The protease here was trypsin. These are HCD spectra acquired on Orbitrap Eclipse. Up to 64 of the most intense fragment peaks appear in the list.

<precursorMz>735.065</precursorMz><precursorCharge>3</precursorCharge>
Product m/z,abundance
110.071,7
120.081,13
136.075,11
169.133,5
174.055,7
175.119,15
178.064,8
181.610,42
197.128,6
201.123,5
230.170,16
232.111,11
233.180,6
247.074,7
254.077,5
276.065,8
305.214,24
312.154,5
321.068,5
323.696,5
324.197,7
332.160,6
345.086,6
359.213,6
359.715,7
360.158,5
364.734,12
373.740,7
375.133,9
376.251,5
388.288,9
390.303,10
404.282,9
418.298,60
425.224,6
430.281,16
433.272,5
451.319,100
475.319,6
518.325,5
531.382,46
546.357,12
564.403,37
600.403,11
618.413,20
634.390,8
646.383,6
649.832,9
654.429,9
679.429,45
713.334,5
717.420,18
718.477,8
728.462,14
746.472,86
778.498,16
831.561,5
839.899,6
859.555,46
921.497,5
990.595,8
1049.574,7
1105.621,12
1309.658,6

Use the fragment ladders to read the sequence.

The precursor ion (m/z 735.065, charge 3+) has a neutral mass of 2202.173 Da.

y series, C-terminal end first, starting from the mass of water plus a proton (19.018):
y1 451.319: +432.301 = K(+304.21)
y2 564.403: +113.084 = L/I
y3 679.429: +115.026 = D
y4 778.498: +99.069 = V
Gap from the last y ion to MH+: 1424.68 = a gap (residues unknown)

The b ions, taken from the N-terminus, build up from a proton (1.007):
b1 418.298: +417.291 = L/I with the terminal +304.21
b2 531.382: +113.084 = L/I
b3 618.413: +87.031 = S
b4 746.472: +128.059 = Q
b5 859.555: +113.083 = L/I
b6 990.595: +131.040 = M
b7 1105.621: +115.026 = D

Given the precursor mass, the b ion at 1105.621 and the y ion at 778.498 break bonds that are 320.07 apart: tentatively C(+57.02) + C(+57.02)

These singly charged ions give only part of the sequence: [+304.2071]-LLSQLMD[320.07]VDLK[+304.2071]. L is written for L/I.

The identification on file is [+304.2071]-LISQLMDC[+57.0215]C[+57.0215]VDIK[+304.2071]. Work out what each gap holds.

- C[+57.0215]C[+57.0215]: calculated 320.061, observed 320.07
Its calculated mass is 2202.171 Da, and the precursor gives 2202.173.

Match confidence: 0.99
Marked peaks: {"y1": 451.319, "b4": 746.472, "b1": 418.298, "b2": 531.382, "b5": 859.555, "y3": 679.429, "y2": 564.403, "cleaved tag": 305.214, "b3": 618.413, "y4": 778.498, "b4-H2O": 728.462, "b7": 1105.621, "b3-H2O": 600.403, "a1": 390.303, "internal-C[+57.0215]VD": 375.133, "internal-DC[+57.0215]": 276.065, "b6": 990.595, "a4": 718.477, "internal-MD": 247.074, "internal-IS": 201.123, "internal-C[+57.0215]C[+57.0215]": 321.068, "a5": 831.561, "internal-LMD": 360.158, "y5-NH3": 921.497}